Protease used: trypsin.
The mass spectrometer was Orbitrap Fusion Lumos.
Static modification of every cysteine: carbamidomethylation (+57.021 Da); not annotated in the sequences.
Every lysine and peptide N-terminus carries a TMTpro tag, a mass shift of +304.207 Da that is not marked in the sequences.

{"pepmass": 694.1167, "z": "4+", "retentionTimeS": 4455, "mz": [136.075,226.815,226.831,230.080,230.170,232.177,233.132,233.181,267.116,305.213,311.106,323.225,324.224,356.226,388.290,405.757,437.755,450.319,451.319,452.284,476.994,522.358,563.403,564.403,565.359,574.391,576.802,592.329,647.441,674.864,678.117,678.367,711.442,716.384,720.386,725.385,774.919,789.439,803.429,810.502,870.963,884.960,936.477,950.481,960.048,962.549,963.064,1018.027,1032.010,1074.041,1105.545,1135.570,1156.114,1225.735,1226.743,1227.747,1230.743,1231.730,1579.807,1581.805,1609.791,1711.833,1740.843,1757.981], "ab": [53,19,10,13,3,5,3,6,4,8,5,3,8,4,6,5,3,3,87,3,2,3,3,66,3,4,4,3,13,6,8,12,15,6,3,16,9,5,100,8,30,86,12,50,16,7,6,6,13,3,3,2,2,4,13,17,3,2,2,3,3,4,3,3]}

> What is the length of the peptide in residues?
18 residues.

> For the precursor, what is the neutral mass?
With 1.00728 as the proton mass, (m/z − 1.00728) × 4 = 2772.438 Da.

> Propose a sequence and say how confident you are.
TGEQFERPVTVGYMYM[+15.9949]LK
Probability correct: 0.99
Could also be: nothing close

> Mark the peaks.
136.075 [immonium Y] | 305.213 [tag ion] | 311.106 [internal YM[+15.9949]] | 324.224 [y3-CH4SO²⁺] | 356.226 [y3²⁺] | 405.757 [y4-CH4SO²⁺] | 437.755 [y4²⁺] | 451.319 [y1] | 564.403 [y2] | 576.802 [b7²⁺] | 592.329 [b3] | 647.441 [y3-CH4SO] | 674.864 [b9²⁺] | 678.117 [precursor-CH4SO⁴⁺] | 678.367 [precursor-CH4SO⁴⁺+i] | 711.442 [y3] | 716.384 [b10-H2O²⁺] | 720.386 [b4] | 725.385 [b10²⁺] | 774.919 [b11²⁺] | 803.429 [b12²⁺] | 810.502 [y4-CH4SO] | 884.960 [b13²⁺] | 950.481 [b14²⁺] | 1032.010 [b15²⁺] | 1105.545 [b16²⁺] | 1135.570 [b7-NH3]

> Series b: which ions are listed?
b3, b4, b7, b9, b10, b11, b12, b13, b14, b15 and b16.

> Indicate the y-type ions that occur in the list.
y1, y2, y3 and y4.

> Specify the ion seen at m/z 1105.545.
Peak m/z 1105.545 -> b16²⁺: the first 16 residues (TGEQFERPVTVGYMYM), charge 2+.